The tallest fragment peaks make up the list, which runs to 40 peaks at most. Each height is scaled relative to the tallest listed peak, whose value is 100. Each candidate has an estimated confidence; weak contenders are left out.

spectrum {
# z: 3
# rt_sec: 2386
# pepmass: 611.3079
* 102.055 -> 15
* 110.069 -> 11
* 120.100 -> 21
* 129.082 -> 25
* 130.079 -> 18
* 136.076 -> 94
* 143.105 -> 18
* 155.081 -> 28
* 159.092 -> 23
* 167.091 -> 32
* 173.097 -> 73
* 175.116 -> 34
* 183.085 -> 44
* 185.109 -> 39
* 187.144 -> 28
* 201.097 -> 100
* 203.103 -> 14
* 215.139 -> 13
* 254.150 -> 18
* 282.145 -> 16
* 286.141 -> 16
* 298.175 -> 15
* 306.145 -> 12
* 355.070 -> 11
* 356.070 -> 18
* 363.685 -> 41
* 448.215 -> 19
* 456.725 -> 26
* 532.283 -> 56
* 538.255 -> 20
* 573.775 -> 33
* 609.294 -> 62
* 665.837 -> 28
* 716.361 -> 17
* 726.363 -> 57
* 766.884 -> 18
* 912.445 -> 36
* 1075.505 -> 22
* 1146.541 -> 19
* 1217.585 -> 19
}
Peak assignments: 175.12 (y1), 532.28 (y5), 726.36 (y6), 363.69 (y6++), 912.45 (y7), 456.73 (y7++), 1075.51 (y8), 538.26 (y8++), 1146.54 (y9), 573.78 (y9++), 1217.59 (y10), 609.29 (y10++), 665.84 (y11++), 716.36 (y12++), 766.88 (y13++), 448.22 (y7-NH3++), 282.15 (b3-H2O), 102.06 (a1), 187.14 (TI-CO internal), 203.10 (TT internal), 215.14 (TI internal), 306.15 (AAY internal), 136.08 (imm(Y)), 159.09 (imm(W))
First choice: EAVTTIAAYWH[Carbamidomethyl]GTQAR (75%)

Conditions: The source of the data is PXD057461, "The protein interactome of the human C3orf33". Species: Homo sapiens. The sample: strain: U2OS; material: cells; genotype: stable expression of 3xFlag-tagged C3orf33; treatment: anti-Flag affinity purification; medium: DMEM high glucose with 10% FBS; extract: anti-Flag bead eluate (3xFlag peptide competition). Proteolytic enzyme: trypsin. Spectrometer: Q Exactive.